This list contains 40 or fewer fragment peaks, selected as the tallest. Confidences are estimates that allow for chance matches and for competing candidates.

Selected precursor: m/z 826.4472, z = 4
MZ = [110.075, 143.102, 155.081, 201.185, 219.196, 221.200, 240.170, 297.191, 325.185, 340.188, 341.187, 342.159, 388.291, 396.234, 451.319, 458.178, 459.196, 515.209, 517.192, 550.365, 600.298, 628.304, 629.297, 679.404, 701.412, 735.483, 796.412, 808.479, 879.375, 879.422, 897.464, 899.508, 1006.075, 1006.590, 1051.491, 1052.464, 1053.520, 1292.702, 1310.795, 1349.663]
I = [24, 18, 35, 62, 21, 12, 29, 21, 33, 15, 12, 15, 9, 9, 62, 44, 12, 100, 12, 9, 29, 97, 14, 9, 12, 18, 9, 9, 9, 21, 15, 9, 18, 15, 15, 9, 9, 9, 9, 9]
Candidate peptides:
1. (ac)-MFHGIPATPGIGAPGNK(itraq8)PELYEEVK(itraq8) | 0.90
Modifications: acetylation on the N-terminus, an iTRAQ 8-plex tag on K17 and an iTRAQ 8-plex tag on K25; Monoisotopic mass: 3301.7630 Da; Mass error: -1.0 ppm; Share of listed intensity explained: 39%; Bonds covered: 6 of 24; From protein: Vacuolar protein sorting-associated protein 28 homolog (VPS28, Q9UK41); Protein positions: 1-25; Measured neutral mass: 3301.760 Da; Residues whose order the peaks leave open: M1-H3, I5-G10, I11-A13, P14-Y21, E22-V24
Assignments: 325.19 PGIG internal | 340.19 PEL internal | 342.16 FHG internal | 396.23 y4-17^2+ | 451.32 y1 | 458.18 b3 | 515.21 b4 | 808.48 y4 | 879.42 b8-18 | 1006.08 y12^2+ | 1051.49 b10 | 1292.70 y8-18

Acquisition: The biological source of the sample is Homo sapiens. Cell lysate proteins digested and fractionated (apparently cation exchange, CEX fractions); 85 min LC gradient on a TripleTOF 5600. Recorded for this sample: strain: Calu-3; material: cells. The peptides result from digestion with trypsin. MS used: TripleTOF 5600.